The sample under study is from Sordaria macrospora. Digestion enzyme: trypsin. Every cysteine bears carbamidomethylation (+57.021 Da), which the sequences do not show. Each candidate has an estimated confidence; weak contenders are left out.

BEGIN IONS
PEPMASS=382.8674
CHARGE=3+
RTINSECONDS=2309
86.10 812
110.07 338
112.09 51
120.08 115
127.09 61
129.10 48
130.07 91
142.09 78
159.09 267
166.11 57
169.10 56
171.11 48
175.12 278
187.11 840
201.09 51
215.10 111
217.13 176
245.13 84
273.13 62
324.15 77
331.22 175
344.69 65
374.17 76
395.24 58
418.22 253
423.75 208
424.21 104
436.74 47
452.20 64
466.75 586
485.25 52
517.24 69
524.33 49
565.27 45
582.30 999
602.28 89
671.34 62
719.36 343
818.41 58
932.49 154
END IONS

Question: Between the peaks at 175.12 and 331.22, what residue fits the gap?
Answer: Gap: 156.10 | Match: arginine (R) | Residue mass: 156.10

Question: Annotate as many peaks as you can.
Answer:
* 175.12 = y1 +R
* 331.22 = y2 +R
* 166.11 = y2^2+
* 344.69 = y5^2+ +EID
* 418.22 = y6^2+ +F
* 932.49 = y7 +P
* 466.75 = y7^2+
* 215.10 = b2 +DV
* 671.34 = y5-NH3
* 818.41 = y6-NH3
* 187.11 = a2
* 217.13 = int. PF-CO
* 245.13 = int. PF
* 374.17 = int. PFE
* 602.28 = int. PFEID
* 86.10 = immonium L/I
* 112.09 = immonium R-NH3
* 120.08 = immonium F

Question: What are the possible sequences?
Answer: DVPFEIDRR
Estimated probability: 0.99

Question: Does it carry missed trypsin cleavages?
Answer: Number missed: 1, directly after R8.

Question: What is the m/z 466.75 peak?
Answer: The peak at m/z 466.75 is assigned to y7^2+, which represents the last 7 residues (PFEIDRR), charge 2+.

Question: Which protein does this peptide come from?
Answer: Alkaline phosphatase (SMACR_01952, A0A8S8ZLL2), residues 301 to 309.